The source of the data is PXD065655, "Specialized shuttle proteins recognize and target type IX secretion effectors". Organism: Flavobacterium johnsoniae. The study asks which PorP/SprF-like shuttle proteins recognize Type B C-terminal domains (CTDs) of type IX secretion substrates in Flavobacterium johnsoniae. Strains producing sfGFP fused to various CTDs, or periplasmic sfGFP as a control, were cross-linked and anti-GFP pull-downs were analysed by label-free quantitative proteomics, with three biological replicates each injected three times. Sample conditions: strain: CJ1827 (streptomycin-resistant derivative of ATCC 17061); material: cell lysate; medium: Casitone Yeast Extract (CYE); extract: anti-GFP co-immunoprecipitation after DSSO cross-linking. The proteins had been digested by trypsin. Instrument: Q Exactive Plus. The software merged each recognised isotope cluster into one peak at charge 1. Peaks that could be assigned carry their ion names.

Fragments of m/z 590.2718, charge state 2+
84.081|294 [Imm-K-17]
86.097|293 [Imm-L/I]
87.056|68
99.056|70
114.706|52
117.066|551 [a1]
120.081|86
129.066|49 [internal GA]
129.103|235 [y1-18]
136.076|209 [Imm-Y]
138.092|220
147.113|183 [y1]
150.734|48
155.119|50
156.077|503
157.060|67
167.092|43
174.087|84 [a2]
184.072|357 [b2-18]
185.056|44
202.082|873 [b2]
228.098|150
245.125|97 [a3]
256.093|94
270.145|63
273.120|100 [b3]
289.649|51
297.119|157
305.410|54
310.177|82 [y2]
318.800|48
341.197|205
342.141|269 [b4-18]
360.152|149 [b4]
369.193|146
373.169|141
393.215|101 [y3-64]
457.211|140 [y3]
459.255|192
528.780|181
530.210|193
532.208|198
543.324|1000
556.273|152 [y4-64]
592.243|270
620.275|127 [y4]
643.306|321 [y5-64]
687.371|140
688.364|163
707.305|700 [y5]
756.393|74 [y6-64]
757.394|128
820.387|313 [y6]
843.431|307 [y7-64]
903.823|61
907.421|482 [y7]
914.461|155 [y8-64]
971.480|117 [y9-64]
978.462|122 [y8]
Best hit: [Carbamidomethyl]-SGASISYM[Oxidation]YK
Confidence: 70%
Neutral mass: 1178.529 Da